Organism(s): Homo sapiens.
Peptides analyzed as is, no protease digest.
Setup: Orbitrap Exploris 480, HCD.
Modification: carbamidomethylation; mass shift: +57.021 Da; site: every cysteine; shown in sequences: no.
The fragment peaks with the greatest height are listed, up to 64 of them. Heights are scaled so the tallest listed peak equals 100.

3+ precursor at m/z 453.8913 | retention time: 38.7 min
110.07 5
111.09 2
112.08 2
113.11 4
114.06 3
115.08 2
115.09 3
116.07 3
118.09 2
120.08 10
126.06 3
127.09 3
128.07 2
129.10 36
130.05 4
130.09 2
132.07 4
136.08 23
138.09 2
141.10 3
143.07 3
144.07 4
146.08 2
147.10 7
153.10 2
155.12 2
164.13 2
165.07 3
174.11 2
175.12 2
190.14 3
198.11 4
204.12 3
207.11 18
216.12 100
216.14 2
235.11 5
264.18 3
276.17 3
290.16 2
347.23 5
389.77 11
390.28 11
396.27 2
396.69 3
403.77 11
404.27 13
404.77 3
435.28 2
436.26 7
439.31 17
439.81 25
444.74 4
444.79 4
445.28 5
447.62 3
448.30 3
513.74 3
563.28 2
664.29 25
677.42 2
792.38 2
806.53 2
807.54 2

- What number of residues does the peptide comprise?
  11 amino acid residues.

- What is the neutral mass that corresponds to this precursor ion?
  1358.652 Da; that is (m/z − 1.00728) times 3.

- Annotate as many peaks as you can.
  175.12 (y1) | 664.29 (y5) | 792.38 (y6) | 396.69 (y6 2+) | 513.74 (y8 2+) | 563.28 (y9 2+) | 235.11 (b2) | 207.11 (a2) | 120.08 (immonium F) | 136.08 (immonium Y)

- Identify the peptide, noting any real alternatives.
  AYVSFKPCMTR (0.99)

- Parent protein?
  E3 ubiquitin-protein ligase Praja-2 (PJA2, O43164), residues 41 to 51.

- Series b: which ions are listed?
  b2.

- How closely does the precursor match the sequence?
  The calculated m/z is 453.8898, so the error is +3.3 ppm.